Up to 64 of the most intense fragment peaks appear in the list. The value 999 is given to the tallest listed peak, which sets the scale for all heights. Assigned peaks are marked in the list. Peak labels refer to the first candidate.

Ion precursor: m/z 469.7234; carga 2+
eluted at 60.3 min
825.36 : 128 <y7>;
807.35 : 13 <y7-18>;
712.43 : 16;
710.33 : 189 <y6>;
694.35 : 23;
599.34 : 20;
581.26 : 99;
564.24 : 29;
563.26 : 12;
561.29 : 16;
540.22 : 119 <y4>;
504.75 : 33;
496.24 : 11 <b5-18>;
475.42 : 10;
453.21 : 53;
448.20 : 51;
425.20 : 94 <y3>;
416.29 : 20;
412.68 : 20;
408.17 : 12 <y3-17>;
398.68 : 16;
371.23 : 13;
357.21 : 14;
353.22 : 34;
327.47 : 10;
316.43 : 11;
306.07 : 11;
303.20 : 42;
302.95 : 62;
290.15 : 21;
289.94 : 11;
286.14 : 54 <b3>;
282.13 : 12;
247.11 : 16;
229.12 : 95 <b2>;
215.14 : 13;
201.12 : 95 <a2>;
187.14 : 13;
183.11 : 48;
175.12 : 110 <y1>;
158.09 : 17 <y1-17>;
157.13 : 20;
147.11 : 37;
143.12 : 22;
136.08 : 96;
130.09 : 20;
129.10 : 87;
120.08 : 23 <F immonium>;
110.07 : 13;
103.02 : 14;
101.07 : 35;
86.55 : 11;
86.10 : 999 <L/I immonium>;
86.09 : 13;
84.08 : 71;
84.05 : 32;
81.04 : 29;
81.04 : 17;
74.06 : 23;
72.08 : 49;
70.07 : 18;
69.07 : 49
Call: IDGLDFCR [99%]
Modified residues: none; Theoretical neutral mass: 937.4328 Da; Mass error: -0.5 ppm; Share of listed intensity explained: 58%; Bond coverage: 6 of 7; Source protein: Histone acetyltransferase KAT6A (KAT6A, Q92794); Protein positions: 387-394

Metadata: Sample source (organism): Homo sapiens. Conditions of this sample: strain: HEK293; material: cells; extract: FLAG immunoprecipitation. Cleaved with trypsin. Spectra were acquired by HCD fragmentation; the instrument was Q Exactive HF.